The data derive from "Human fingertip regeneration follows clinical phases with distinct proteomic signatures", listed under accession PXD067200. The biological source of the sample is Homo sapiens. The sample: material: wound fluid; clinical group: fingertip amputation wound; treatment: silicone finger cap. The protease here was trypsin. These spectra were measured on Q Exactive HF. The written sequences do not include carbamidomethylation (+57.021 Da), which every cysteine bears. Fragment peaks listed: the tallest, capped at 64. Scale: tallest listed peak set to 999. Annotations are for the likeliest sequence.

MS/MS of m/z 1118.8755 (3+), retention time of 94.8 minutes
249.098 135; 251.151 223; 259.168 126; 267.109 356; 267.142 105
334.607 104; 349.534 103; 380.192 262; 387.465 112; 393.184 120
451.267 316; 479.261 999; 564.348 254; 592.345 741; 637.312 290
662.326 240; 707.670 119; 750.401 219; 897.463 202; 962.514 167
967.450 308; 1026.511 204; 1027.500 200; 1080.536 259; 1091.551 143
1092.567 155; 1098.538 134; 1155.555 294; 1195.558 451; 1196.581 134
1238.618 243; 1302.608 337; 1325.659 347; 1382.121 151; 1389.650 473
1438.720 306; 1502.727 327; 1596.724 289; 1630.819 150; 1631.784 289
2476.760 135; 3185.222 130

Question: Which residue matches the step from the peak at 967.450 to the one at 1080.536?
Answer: Delta = 113.086; match: leucine or isoleucine (L/I) (residue mass 113.084).

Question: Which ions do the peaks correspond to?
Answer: 393.184 y3, 637.312 y5, 750.401 y6, 897.463 y7, 1026.511 y8, 1155.555 y9, 1302.608 y10, 1389.650 y11, 1502.727 y12, 1630.819 y13, 1382.121 y23^2+, 479.261 b4, 592.345 b5, 967.450 b8, 1080.536 b9, 1195.558 b10, 1596.724 b14, 962.514 y8-CH4SO, 1091.551 y9-CH4SO, 1238.618 y10-CH4SO, 1325.659 y11-CH4SO, 451.267 a4, 564.348 a5, 249.098 EH-H2O internal, 251.151 HI internal, 267.109 EH internal, 380.192 IEH internal

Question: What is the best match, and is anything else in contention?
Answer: VIEHIMEDLDTNADKQLSFEEFIMLM(ox)AR (0.95); else VIEHIMEDLDTNADKQLSFEEFIM(ox)LMAR (0.05)

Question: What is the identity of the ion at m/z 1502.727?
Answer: m/z 1502.727 is due to y12, that is, the last 12 residues (LSFEEFIMLMAR), charge 1+.

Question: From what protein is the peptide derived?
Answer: Protein S100-A9 (S100A9, P06702), residues 58 to 85.